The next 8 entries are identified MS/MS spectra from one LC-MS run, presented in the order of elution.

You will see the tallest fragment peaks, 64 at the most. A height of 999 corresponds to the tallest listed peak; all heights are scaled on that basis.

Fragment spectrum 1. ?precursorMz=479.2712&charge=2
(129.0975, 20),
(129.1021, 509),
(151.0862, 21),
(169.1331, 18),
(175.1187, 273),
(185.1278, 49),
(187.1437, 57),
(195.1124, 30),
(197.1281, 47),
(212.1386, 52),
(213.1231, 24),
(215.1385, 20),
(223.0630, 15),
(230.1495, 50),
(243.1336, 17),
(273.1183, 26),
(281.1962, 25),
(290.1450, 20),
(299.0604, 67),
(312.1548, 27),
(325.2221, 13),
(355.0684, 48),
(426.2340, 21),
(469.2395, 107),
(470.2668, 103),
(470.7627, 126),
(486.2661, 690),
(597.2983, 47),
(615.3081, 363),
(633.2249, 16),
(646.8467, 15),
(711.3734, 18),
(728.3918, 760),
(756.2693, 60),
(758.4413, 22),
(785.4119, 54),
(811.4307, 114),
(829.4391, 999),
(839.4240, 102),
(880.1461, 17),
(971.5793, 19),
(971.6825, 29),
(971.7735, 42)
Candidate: KTIEPVDR
Chance of being right: 99%
Competing matches: -
Error: -1.3 ppm
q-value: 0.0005
Order not shown by the fragments: P5-V6
Fragment ions: 169.1331 PV-CO internal | 175.1187 y1 | 187.1437 TI-CO internal | 197.1281 PV internal | 212.1386 b2-H2O | 213.1231 b2-NH3 | 215.1385 TI internal | 230.1495 b2 | 243.1336 IE internal | 273.1183 y2-NH3 | 290.1450 y2 | 312.1548 PVD internal | 325.2221 b3-H2O | 469.2395 y4-NH3 | 470.2668 p-H2O++ | 486.2661 y4 | 597.2983 y5-H2O | 615.3081 y5 | 728.3918 y6 | 811.4307 y7-H2O | 829.4391 y7

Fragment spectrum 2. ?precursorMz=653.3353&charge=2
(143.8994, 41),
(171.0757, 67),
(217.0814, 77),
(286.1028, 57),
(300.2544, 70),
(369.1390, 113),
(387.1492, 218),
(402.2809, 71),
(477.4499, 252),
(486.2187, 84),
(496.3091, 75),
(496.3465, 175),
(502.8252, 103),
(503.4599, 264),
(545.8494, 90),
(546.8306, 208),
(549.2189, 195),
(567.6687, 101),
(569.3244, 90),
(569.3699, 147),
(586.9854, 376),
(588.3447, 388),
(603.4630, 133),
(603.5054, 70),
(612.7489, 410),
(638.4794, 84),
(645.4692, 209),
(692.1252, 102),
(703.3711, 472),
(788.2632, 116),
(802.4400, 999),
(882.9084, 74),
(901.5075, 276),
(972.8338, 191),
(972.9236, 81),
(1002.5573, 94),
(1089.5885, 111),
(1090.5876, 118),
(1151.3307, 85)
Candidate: TDSTVVDADVKR
Chance of being right: 99%
Competing matches: -
Error: -0.9 ppm
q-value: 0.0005
Order not shown by the fragments: T1-D2, A8-D9, V10-R12
Fragment ions: 217.0814 b2 | 286.1028 b3-H2O | 387.1492 b4-H2O | 402.2809 y3 | 486.2187 b5-H2O | 588.3447 y5 | 703.3711 y6 | 802.4400 y7 | 901.5075 y8 | 1002.5573 y9 | 1089.5885 y10 | 1090.5876 y10 isotope

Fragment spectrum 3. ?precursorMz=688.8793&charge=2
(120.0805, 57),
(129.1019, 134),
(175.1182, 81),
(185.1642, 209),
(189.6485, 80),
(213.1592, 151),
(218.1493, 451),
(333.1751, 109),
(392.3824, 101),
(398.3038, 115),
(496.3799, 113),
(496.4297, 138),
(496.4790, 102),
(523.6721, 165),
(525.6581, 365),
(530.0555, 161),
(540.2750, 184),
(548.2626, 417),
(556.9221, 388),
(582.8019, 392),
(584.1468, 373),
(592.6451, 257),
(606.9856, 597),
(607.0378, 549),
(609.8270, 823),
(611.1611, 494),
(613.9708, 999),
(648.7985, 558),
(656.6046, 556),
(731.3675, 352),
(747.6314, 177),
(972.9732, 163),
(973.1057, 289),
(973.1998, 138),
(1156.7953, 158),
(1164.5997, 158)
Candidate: LVTGFKNGQVDAK
Chance of being right: 90%
Competing matches: -
Error: -1.4 ppm
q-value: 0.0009
From protein: Ribosomal protein L5 (SS50377_19211, V6LLC9)
Protein's organism: Spironucleus salmonicida
Order not shown by the fragments: L1-V2, T3-K6, N7-V10, A12-K13
Fragment ions: 120.0805 imm. F | 129.1019 y1-H2O | 185.1642 a2 | 213.1592 b2 | 218.1493 y2 | 333.1751 y3 | 582.8019 y11++ | 731.3675 y7 | 1164.5997 y11

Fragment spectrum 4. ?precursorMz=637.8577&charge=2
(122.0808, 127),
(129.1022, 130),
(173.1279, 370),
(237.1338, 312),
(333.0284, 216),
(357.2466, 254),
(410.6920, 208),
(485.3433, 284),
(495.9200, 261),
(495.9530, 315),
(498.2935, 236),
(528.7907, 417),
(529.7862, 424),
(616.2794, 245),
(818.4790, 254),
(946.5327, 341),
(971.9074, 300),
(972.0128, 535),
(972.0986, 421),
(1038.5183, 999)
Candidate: TVQQFADKPLK
Chance of being right: 90%
Competing matches: -
Error: -1.7 ppm
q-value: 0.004
Order not shown by the fragments: T1-Q3, F5-D7, P9-K11
Fragment ions: 129.1022 y1-H2O | 173.1279 a2 | 357.2466 y3 | 485.3433 y4 | 528.7907 y9-H2O++ | 818.4790 y7 | 946.5327 y8

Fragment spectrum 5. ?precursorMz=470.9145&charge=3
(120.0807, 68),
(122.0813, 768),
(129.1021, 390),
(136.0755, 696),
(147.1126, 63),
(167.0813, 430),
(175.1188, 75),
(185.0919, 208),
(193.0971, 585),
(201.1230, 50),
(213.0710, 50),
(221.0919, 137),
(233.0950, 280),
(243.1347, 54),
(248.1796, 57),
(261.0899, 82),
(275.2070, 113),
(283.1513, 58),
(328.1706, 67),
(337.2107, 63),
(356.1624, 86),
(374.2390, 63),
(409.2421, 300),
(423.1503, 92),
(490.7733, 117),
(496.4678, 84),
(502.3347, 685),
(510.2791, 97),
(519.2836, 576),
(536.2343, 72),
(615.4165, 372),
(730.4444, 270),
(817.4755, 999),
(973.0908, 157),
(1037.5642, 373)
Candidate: EMIGYSDLGGIKK
Chance of being right: 99%
Competing matches: -
Error: -0.6 ppm
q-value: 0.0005
Order not shown by the fragments: E1-M2, G9-I11
Fragment ions: 129.1021 y1-H2O | 136.0755 imm. Y | 147.1126 y1 | 193.0971 GY-CO internal | 221.0919 GY internal | 233.0950 a2 | 261.0899 b2 | 275.2070 y2 | 356.1624 b3-H2O | 409.2421 y8++ | 423.1503 GYSD internal | 490.7733 y9++ | 502.3347 y5 | 510.2791 y10-H2O++ | 519.2836 y10++ | 615.4165 y6 | 730.4444 y7 | 817.4755 y8 | 1037.5642 y10

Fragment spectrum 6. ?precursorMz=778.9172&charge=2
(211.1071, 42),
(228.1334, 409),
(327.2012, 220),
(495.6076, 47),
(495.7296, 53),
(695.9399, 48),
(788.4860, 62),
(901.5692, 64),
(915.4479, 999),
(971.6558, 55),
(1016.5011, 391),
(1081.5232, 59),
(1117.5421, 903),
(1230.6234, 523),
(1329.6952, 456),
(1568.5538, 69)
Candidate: VQVLTTPENELSAR
Chance of being right: 90%
Competing matches: -
Error: -0.5 ppm
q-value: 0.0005
From protein: DNA-directed RNA polymerase subunit beta (SS50377_15277, V6LM98)
Protein's organism: Spironucleus salmonicida
Order not shown by the fragments: V1-Q2, P7-R14
Fragment ions: 211.1071 b2-NH3 | 228.1334 b2 | 327.2012 b3 | 915.4479 y8 | 1016.5011 y9 | 1117.5421 y10 | 1230.6234 y11 | 1329.6952 y12

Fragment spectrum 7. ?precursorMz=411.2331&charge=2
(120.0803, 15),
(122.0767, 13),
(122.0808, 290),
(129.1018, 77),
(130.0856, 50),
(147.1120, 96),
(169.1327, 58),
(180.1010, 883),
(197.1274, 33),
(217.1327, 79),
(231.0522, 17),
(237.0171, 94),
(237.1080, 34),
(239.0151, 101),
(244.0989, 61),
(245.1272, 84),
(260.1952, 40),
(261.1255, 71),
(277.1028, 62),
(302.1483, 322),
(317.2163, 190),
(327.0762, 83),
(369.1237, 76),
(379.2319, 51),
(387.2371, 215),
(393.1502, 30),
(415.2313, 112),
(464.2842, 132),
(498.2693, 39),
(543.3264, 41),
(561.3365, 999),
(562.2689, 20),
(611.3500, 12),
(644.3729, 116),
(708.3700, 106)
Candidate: IM[+15.9949]PFGLK
Chance of being right: 99%
Competing matches: -
Error: -0.1 ppm
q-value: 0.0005
Order not shown by the fragments: none
Fragment ions: 120.0803 imm. F | 129.1018 y1-H2O | 130.0856 y1-NH3 | 147.1120 y1 | 197.1274 b2-CH4SO | 260.1952 y2 | 261.1255 b2 | 302.1483 PFG internal | 317.2163 y3 | 379.2319 p-CH4SO++ | 415.2313 PFGL internal | 464.2842 y4 | 498.2693 b5-CH4SO | 561.3365 y5 | 562.2689 b5 | 611.3500 b6-CH4SO | 644.3729 y6-CH4SO | 708.3700 y6

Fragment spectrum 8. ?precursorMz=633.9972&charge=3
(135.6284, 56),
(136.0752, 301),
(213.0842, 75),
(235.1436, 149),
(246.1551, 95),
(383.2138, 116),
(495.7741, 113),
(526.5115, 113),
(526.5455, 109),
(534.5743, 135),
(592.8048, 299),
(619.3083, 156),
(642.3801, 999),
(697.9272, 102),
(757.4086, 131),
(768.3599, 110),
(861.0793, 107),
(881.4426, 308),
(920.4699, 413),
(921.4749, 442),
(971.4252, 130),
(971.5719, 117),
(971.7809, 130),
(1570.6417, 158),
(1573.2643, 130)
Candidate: YVKM[+15.9949]TELVYDPDVIAK
Chance of being right: 90%
Competing matches: -
Error: -0.1 ppm
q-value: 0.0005
From protein: Clathrin heavy chain (SS50377_14164, V6LQ88)
Protein's organism: Spironucleus salmonicida
Order not shown by the fragments: Y1-E6, P11-K16
Fragment ions: 136.0752 imm. Y | 235.1436 a2 | 642.3801 y6 | 757.4086 y7 | 768.3599 b6 | 881.4426 b7 | 920.4699 y8 | 921.4749 y8 isotope

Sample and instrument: The specimen is from Spironucleus salmonicida. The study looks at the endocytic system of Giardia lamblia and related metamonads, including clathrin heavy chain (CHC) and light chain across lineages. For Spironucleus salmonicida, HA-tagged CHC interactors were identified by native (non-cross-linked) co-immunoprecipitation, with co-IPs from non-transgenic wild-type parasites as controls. Recorded for this sample: extract: native anti-HA co-immunoprecipitation eluate. Digestion protease: trypsin. Spectrometer: Orbitrap Fusion Lumos.